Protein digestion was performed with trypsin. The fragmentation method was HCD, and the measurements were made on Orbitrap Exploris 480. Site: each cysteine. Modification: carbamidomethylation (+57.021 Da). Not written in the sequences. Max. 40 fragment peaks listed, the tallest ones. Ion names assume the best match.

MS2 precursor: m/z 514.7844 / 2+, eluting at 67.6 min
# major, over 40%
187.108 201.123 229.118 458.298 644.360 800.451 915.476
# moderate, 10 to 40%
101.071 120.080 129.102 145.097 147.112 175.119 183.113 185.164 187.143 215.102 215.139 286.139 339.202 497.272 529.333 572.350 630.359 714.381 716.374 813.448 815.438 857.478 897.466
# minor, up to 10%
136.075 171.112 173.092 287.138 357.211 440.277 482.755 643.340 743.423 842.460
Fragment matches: 147.112 -> y1, 458.298 -> y4, 529.333 -> y5, 644.360 -> y6, 743.423 -> y7, 800.451 -> y8, 915.476 -> y9, 229.118 -> b2, 286.139 -> b3, 129.102 -> y1-H2O, 897.466 -> y9-H2O, 201.123 -> a2, 187.108 -> VD-CO internal, 187.143 -> TL-CO internal, 215.102 -> VD internal, 215.139 -> TL internal
Suggested sequence: IDGVDAPTLK, probability 0.99
Mods: none | Formula: C45H77N11O16 | Precursor mass error: -0.7 ppm | Share of listed intensity explained: 66% | Observed mass: 1027.554 Da